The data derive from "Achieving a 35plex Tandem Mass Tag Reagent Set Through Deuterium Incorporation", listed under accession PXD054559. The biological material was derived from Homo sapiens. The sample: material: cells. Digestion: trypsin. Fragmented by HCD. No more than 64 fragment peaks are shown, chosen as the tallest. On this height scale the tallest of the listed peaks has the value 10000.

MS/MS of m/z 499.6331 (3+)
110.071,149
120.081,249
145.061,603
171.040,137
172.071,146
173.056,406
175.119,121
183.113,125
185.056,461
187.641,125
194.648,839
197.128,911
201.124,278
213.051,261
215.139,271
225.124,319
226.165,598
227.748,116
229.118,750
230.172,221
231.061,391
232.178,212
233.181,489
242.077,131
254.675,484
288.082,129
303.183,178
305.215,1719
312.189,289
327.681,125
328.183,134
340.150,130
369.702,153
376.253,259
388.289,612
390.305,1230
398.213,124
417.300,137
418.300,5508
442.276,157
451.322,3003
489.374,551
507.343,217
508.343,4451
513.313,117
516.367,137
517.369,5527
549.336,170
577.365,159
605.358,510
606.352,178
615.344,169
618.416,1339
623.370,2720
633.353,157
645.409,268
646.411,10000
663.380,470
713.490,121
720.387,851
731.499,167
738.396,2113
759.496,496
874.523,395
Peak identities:
  451.322 y1
  226.165 y1^2+
  508.343 y2
  254.675 y2^2+
  623.370 y3
  312.189 y3^2+
  738.396 y4
  369.702 y4^2+
  418.300 b1
  517.369 b2
  646.411 b3
  759.496 b4
  874.523 b5
  605.358 y3-18
  720.387 y4-18
  390.305 a1
  489.374 a2
  618.416 a3
  731.499 a4
  145.061 internal N(deam)G-28
  173.056 internal N(deam)G
  201.124 internal VE-28
  229.118 internal VE
  231.061 internal DN(deam)
  288.082 internal DN(deam)G
  305.215 tag ion
Rank 1: (tmtpro)-LVEIDN(deam)GK(tmtpro)
Est. probability: 0.99
Also possible: none found
Molecular formula: C54[13C]14H115N11[15N]4O21
Theoretical neutral mass: 1495.8743 Da
Precursor error: +2.1 ppm
Matched intensity: 83%
Bonds covered: 7 of 7
Residues whose order the peaks leave open: none